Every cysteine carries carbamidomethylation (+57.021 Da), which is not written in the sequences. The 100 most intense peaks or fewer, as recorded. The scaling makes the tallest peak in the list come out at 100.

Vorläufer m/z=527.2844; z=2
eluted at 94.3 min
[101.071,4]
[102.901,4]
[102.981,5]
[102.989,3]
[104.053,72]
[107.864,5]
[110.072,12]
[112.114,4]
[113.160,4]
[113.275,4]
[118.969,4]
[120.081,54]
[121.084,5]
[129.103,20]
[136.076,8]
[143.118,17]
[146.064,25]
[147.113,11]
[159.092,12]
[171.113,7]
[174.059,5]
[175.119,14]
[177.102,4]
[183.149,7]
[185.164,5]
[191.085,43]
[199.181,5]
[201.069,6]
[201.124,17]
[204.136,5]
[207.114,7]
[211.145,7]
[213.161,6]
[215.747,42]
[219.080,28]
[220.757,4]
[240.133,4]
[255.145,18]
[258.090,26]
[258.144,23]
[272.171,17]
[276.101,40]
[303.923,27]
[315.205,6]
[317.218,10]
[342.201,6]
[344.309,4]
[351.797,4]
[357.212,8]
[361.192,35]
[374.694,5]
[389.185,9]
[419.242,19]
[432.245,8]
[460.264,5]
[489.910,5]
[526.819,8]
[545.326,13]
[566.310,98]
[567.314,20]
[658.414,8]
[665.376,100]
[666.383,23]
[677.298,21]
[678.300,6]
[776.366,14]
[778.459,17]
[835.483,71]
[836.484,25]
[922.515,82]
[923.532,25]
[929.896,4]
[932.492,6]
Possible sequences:
#1 MSGLVFFPR (prob. 99%)
Mods: none | Precursor error: +6.2 ppm | Intensity explained: 68% | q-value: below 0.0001 | Protein: Nuclease EXOG, mitochondrial (Exog, Q8C163) | Protein positions: 275-283 | Protein's organism: Mus musculus | Residues whose order the peaks leave open: none
Matched peaks: 665.376 (y5+), 566.310 (y4+), 922.515 (y8+), 104.053 (imm(M)), 835.483 (y7+), 120.081 (imm(F)), 191.085 (a2+), 276.101 (b3+), 361.192 (a4+), 219.080 (b2+), 258.090 (b3-H2O+), 836.484 (y7+ 13C), 258.144 (SGL internal), 666.383 (y5+ 13C), 567.314 (y4+ 13C), 419.242 (y3+), 255.145 (y2-NH3+), 272.171 (y2+), 778.459 (y6+), 143.118 (GL-CO internal), 175.119 (y1+), 389.185 (b4+), 357.212 (SGLV internal), 171.113 (GL internal), 201.069 (b2-H2O+), 213.161 (LV internal), 185.164 (LV-CO internal), 121.084 (imm(F) 13C), 240.133 (SGL-H2O internal)

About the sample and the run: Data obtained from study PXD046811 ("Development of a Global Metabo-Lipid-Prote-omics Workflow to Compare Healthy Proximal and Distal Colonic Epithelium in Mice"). Sampled organism(s): Mus musculus. Cleaved with trypsin. MS instrument: Q Exactive HF-X | fragmentation: HCD.